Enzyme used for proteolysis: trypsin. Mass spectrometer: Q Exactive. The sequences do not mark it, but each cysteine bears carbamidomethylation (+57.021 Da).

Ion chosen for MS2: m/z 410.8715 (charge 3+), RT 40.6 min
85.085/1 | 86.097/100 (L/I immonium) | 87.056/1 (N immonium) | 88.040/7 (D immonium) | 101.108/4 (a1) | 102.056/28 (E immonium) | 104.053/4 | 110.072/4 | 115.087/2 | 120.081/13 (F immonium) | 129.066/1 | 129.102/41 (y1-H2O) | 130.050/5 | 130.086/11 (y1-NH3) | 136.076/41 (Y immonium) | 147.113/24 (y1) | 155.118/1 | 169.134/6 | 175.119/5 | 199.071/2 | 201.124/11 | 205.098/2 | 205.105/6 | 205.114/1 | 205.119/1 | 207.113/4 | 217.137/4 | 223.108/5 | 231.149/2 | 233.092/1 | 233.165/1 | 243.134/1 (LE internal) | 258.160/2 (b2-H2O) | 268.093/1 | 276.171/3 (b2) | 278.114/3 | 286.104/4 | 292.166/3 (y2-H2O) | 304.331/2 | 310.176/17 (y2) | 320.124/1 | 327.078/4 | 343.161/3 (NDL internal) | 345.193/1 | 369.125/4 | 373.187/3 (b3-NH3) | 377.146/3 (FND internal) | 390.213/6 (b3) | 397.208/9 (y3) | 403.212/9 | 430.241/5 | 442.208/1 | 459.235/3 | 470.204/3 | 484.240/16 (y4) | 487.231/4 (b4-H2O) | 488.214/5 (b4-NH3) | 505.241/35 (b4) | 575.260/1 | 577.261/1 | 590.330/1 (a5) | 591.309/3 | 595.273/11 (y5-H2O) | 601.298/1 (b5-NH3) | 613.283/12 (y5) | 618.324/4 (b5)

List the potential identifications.
KFNDLESSYK
Reliability: confident

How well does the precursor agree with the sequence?
The m/z should be 410.8715 in theory, so the error is -0.1 ppm.